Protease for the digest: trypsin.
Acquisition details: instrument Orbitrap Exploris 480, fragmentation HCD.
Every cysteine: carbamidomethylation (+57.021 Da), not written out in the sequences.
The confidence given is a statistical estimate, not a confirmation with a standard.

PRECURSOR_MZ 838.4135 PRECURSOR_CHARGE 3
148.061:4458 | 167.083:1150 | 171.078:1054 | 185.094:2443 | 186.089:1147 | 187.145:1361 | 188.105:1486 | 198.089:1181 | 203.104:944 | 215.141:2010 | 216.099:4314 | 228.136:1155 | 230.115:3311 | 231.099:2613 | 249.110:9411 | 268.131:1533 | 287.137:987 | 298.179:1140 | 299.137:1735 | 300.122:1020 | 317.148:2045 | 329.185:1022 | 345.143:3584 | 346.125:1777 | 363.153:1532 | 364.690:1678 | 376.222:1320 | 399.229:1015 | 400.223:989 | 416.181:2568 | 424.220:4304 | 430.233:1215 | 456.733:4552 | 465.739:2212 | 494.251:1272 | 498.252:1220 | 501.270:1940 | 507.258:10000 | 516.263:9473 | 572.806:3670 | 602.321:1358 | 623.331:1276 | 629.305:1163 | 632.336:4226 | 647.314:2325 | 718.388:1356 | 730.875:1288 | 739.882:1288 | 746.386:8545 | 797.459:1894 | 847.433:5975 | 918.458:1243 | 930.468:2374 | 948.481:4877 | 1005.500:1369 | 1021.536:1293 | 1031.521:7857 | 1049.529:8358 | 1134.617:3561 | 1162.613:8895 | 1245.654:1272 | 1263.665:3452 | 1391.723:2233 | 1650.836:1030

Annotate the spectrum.
- y1, 148.061
- y2, 249.110
- y3, 363.153
- b6, 647.314
- b7, 746.386
- b8, 847.433
- b8++, 424.220
- b9, 948.481
- b10, 1049.529
- b11, 1162.613
- b12, 1263.665
- b12++, 632.336
- b13, 1391.723
- b14++, 739.882
- b16, 1650.836
- y2-H2O, 231.099
- y3-H2O, 345.143
- y3-NH3, 346.125
- y4-H2O, 416.181
- b6-H2O, 629.305
- b7-H2O++, 364.690
- b9-H2O, 930.468
- b9-H2O++, 465.739
- b10-H2O, 1031.521
- b10-H2O++, 516.263
- b11-H2O++, 572.806
- b12-H2O, 1245.654
- b12-H2O++, 623.331
- b14-H2O++, 730.875
- b18-NH3++, 918.458
- a7, 718.388
- a10, 1021.536
- a11, 1134.617
- internal-TT-H2O, 185.094
- internal-AN, 186.089
- internal-TI-CO, 187.145
- internal-TN-CO, 188.105
- internal-TN-H2O, 198.089
- internal-TT, 203.104
- internal-TI, 215.141
- internal-TN, 216.099
- internal-NI, 228.136
- internal-TQ, 230.115
- internal-ANT, 287.137
- internal-TNT-H2O, 299.137
- internal-TNT, 317.148
- internal-TNI, 329.185
- internal-TNIA, 400.223
- internal-ITQS, 430.233

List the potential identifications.
RTNTSSVTTTITQSTATTNIANTE
Assignment confidence: 99%
Close rivals: none found

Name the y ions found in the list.
y1, y2 and y3.